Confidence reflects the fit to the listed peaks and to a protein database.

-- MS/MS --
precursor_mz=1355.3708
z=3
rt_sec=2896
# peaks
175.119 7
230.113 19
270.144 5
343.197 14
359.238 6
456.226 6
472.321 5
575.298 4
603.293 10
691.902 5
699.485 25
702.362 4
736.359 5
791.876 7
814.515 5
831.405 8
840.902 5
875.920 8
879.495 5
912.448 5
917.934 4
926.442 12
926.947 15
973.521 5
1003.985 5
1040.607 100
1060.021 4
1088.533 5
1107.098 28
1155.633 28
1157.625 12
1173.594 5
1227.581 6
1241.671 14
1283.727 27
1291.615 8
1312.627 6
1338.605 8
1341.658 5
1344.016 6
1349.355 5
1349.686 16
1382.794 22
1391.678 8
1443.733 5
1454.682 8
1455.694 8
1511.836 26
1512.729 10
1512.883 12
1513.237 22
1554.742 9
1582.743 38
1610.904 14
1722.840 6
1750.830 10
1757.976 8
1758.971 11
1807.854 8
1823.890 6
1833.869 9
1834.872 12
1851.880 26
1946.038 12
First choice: TQLYDKQREEYQPATPGLGMFVEVKDPEDKVILAR [confident]
PTMs: none
Formula: C181H287N47O57S
Calculated mass: 4063.0725 Da
Matched intensity: 87%
Bonds covered: 21 of 34
From protein: Transmembrane emp24 domain-containing protein 9 (TMED9, Q9BVK6)
Protein positions: 66-100
Observed mass: 4063.091 Da
Order taken from the database: T1-Q2, Y4-E10, P13-A14, P16-L18, P27-E28, K30-V31, L33-A34
Annotated peaks: {"y1": 175.119, "b2": 230.113, "PAT internal": 270.144, "b3": 343.197, "y3": 359.238, "PGLGM internal": 456.226, "y4": 472.321, "PGLGMF internal": 603.293, "y12^2": 691.902, "y6": 699.485, "b12^2": 791.876, "y7": 814.515, "b14^2": 875.920, "y15^2": 879.495, "b15-17^2": 917.934, "b15^2": 926.442, "b15^2 M+1": 926.947, "y17^2": 973.521, "y9": 1040.607, "b18^2": 1060.021, "b19^2": 1088.533, "y20^2": 1107.098, "y10": 1155.633, "y21^2": 1157.625, "b21^2": 1227.581, "y23^2": 1241.671, "y11": 1283.727, "b10": 1291.615, "p-18^3": 1349.355, "p-17^3": 1349.686, "y12": 1382.794, "b11": 1454.682, "b11 M+1": 1455.694, "y13": 1511.836, "b26^2": 1512.729, "b26^2 M+1": 1513.237, "a12": 1554.742, "b12": 1582.743, "y14": 1610.904, "a14": 1722.840, "b14": 1750.830, "y15": 1757.976, "y15 M+1": 1758.971, "a15": 1823.890, "b15-18": 1833.869, "b15-18 M+1": 1834.872, "b15": 1851.880, "y17": 1946.038}

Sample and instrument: Sample organism: Homo sapiens. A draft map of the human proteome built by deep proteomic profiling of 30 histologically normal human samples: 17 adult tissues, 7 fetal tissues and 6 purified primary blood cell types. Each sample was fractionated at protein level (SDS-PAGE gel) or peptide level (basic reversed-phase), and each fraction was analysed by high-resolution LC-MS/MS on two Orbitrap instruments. Conditions of this sample: clinical group: histologically normal; time: fetal; material: testis; extract: basic reversed-phase peptide fractionation; method: basic reversed-phase fractionation, LTQ Orbitrap Elite; fraction: 11. Proteolysis: trypsin. The method of fragmentation was HCD.